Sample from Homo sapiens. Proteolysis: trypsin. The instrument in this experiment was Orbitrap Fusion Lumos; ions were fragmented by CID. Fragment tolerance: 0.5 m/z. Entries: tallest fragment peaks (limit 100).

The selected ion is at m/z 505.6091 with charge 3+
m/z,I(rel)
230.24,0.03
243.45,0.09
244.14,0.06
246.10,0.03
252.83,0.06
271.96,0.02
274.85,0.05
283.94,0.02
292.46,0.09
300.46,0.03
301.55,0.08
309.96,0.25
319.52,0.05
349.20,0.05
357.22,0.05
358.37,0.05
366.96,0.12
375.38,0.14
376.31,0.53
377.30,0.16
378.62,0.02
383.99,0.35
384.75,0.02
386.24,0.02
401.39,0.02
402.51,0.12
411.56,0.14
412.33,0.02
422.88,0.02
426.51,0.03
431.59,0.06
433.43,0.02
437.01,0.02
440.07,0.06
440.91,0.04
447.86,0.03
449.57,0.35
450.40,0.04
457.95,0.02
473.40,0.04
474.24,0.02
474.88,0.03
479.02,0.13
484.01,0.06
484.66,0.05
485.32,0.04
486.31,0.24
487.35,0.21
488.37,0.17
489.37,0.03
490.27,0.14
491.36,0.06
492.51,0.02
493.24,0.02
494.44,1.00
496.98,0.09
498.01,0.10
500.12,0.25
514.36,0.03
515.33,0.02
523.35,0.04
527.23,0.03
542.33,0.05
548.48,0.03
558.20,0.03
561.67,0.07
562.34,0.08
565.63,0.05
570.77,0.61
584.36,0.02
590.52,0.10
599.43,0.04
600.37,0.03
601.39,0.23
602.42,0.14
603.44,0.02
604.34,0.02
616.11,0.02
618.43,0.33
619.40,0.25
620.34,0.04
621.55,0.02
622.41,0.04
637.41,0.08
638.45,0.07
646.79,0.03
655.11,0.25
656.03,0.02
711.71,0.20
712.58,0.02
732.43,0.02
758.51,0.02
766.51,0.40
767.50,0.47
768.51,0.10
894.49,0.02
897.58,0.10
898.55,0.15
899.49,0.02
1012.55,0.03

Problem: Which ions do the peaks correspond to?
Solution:
309.96: y3++
375.38: y4++
376.31: y1
377.30: y1 isotope
383.99: b4++
449.57: b5++
486.31: y2-H2O
490.27: b2
491.36: b2 isotope
570.77: b7++
601.39: y3-NH3
618.43: y3
637.41: b3
766.51: b4
897.58: b5

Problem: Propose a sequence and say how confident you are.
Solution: [+229.1629]-LFM[+15.9949]EMNQK[+229.1629] - probable, 95%

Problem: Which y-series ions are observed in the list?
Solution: y1, y3 and y4.

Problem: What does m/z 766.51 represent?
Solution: m/z 766.51 = b4; the first 4 residues (LFME), charge 1+.

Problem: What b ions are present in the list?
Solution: b2, b3, b4, b5 and b7.

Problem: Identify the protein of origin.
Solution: Serine/threonine-protein phosphatase 2A 56 kDa regulatory subunit delta isoform (PPP2R5D, Q14738), residues 472 to 479 (not unique: other genes encoding it, 1).